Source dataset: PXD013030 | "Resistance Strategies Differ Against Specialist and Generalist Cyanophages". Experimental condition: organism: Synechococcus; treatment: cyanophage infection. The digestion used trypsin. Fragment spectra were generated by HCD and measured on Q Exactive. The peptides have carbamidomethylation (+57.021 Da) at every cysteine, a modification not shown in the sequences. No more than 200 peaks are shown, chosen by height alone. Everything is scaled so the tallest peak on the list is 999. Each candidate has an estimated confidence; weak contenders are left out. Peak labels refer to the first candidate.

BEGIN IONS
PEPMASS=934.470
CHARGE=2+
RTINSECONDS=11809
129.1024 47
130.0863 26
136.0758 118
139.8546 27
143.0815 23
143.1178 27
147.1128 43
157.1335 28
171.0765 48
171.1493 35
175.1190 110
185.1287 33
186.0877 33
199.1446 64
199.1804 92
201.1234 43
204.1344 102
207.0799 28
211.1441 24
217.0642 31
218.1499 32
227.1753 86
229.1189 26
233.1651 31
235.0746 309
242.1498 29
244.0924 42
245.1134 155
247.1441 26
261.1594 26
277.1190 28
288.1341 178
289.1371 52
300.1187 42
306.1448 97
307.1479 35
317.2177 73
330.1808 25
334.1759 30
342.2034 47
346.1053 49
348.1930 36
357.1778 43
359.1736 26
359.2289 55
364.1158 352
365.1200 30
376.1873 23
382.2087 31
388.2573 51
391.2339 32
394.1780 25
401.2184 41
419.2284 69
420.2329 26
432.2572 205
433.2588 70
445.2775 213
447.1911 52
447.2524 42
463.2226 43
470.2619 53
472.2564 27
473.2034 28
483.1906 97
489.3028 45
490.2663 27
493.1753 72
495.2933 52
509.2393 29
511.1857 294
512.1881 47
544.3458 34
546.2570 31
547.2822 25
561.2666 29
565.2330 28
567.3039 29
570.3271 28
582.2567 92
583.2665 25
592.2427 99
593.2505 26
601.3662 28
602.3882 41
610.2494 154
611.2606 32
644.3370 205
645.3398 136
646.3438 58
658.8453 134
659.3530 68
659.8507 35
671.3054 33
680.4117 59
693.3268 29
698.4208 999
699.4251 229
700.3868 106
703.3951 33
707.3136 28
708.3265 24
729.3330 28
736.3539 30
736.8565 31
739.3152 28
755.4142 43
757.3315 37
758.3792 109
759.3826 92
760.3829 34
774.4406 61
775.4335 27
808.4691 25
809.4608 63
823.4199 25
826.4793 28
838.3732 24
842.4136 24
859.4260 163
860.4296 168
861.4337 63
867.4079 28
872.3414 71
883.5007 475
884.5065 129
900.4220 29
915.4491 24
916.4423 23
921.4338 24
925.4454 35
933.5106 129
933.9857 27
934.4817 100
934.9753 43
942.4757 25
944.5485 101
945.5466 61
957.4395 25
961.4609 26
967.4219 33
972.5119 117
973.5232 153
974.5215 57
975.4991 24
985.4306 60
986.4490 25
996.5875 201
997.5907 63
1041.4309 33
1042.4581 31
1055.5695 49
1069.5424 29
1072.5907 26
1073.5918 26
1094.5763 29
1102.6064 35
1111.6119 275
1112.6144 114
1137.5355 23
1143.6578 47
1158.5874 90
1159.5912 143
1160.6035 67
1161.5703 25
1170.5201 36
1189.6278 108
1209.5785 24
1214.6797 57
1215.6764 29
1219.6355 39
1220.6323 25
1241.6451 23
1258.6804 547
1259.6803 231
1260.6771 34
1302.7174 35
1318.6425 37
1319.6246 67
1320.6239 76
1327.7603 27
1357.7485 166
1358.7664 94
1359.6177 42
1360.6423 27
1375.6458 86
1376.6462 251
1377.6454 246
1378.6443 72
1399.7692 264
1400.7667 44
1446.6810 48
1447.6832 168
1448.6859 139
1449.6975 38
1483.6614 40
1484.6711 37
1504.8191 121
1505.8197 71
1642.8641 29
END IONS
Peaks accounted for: 147.1128 is y1, 204.1344 is y2, 317.2177 is y3, 388.2573 is y4, 445.2775 is y5, 544.3458 is y6, 601.3662 is y7, 698.4208 is y8, 826.4793 is y9, 883.5007 is y10, 996.5875 is y11, 1111.6119 is y12, 1258.6804 is y13, 1357.7485 is y14, 1504.8191 is y15, 235.0746 is b2, 364.1158 is b3, 511.1857 is b4, 610.2494 is b5, 985.4306 is b8, 1042.4581 is b9, 1170.5201 is b10, 129.1024 is y1-H2O, 130.0863 is y1-NH3, 1094.5763 is y12-NH3, 1241.6451 is y13-NH3, 171.0765 is b2-CH4SO, 217.0642 is b2-H2O, 300.1187 is b3-CH4SO, 346.1053 is b3-H2O, 447.1911 is b4-CH4SO, 493.1753 is b4-H2O, 546.2570 is b5-CH4SO, 592.2427 is b5-H2O, 693.3268 is b6-CH4SO, 739.3152 is b6-H2O, 921.4338 is b8-CH4SO, 967.4219 is b8-H2O, 207.0799 is a2, 483.1906 is a4, 582.2567 is a5, 957.4395 is a8, 157.1335 is AL-CO internal, 185.1287 is AL internal, 186.0877 is GQ internal, 201.1234 is N(+0.98)I-CO internal, 229.1189 is N(+0.98)I internal, 242.1498 is GAL internal, 247.1441 is FV internal, 277.1190 is EF internal, 376.1873 is EFV internal, 382.2087 is QPGV internal, 463.2226 is SEFV internal, 495.2933 is PGVGAL internal, 509.2393 is FVFN(+0.98) internal, 365.1200 is b3 isotope, 512.1881 is b4 isotope, 593.2505 is b5-H2O isotope, 699.4251 is y8 isotope, 884.5065 is y10 isotope, 997.5907 is y11 isotope, 1112.6144 is y12 isotope, 1259.6803 is y13 isotope, 1260.6771 is y13 2nd isotope, 1505.8197 is y15 isotope
Matches: {"M(+15.99)SEFVFN(+0.98)IGQPGVGALGK": "99%"}
Chemical formula: C84H130N20O26S; Calculated monoisotopic mass: 1866.9186 Da; Bonds covered: 16 of 17; Measured neutral mass: 1866.925 Da; Order taken from the database: M1-S2